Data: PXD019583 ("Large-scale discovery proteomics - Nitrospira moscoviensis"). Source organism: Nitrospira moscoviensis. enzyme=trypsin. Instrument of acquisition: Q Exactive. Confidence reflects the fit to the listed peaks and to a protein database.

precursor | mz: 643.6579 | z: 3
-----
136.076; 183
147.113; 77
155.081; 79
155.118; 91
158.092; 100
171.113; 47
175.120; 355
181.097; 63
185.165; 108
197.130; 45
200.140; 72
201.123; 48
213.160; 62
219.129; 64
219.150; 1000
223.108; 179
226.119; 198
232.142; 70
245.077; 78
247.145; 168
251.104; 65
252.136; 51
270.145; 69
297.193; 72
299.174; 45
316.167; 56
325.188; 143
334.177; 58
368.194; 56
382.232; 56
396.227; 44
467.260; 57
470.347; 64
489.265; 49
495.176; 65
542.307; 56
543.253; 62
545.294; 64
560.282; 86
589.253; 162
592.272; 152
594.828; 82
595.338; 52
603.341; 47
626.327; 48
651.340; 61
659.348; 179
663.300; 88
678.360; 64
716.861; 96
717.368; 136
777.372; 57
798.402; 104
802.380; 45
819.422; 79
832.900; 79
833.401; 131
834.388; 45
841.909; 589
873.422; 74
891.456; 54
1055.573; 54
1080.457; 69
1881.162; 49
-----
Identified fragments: y_1 (175.12), y_5 (603.34), y_7 (819.42), y_10++ (545.29), y_11++ (594.83), y_12++ (659.35), y_13++ (716.86), y_14++ (798.40), y_15++ (841.91), y_16++ (891.46), b_2 (247.15), b_3 (334.18), y_1-NH3 (158.09), y_7-NH3 (802.38), y_8-NH3 (873.42), y_15-H2O++ (832.90), y_15-NH3++ (833.40), b_3-H2O (316.17), a_2 (219.15), int VA (171.11), int AK (200.14), int SY-CO (223.11), int DE (245.08), int SY (251.10), int SYDE (495.18), imm Y (136.08), y_13++ isotope (717.37)
Leading candidate: FVSYDEVAKASESQGRR, probability 0.99
Modifications: none
Calculated mass: 1927.9388 Da
Mass error: +6.8 ppm
Taxon: Nitrospira moscoviensis
Observed mass: 1927.952 Da
Order not fixed by the main ion series: A8-A10, S11-E12, S13-R16